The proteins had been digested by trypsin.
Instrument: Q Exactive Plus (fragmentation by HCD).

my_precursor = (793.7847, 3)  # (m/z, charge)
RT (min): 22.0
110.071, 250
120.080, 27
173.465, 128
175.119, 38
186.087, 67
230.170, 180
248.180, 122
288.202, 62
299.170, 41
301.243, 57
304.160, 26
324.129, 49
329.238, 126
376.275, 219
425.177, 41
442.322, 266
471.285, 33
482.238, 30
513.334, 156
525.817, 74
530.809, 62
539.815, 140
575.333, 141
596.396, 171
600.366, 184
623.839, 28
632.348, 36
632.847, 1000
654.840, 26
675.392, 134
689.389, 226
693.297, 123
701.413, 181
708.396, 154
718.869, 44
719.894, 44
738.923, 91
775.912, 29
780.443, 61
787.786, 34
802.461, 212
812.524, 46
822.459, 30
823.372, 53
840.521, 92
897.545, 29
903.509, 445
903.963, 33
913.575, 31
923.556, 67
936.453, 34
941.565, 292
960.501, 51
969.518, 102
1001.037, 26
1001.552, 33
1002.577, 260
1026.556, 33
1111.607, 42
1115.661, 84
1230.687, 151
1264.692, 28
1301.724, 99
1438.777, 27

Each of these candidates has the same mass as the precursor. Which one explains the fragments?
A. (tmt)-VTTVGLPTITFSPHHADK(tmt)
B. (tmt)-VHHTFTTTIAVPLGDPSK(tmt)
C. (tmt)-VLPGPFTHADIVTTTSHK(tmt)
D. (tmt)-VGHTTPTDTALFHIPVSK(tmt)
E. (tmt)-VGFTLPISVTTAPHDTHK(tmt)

Which one? C, (tmt)-VLPGPFTHADIVTTTSHK(tmt).

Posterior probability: 99%
Peak identities: imm(H) at 110.071, imm(F) at 120.080, tag ion at 230.170, a1 at 301.243, int(HAD) at 324.129, b1 at 329.238, y1 at 376.275, int(THAD) at 425.177, b2 at 442.322, y2 at 513.334, b8-H2O 2+ at 530.809, b8 2+ at 539.815, b9 2+ at 575.333, b4 at 596.396, y3 at 600.366, b10-H2O 2+ at 623.839, b10 2+ at 632.847, b11 2+ at 689.389, y4 at 701.413, y11 2+ at 719.894, b12 2+ at 738.923, b13-H2O 2+ at 780.443, prec-H2O 3+ at 787.786, y5 at 802.461, a6 at 812.524, b6 at 840.521, y6 at 903.509, a7 at 913.575, b7-H2O at 923.556, b7 at 941.565, y16 2+ at 969.518, y7 at 1002.577, y8 at 1115.661, y9 at 1230.687, b10 at 1264.692, y10 at 1301.724, y11 at 1438.777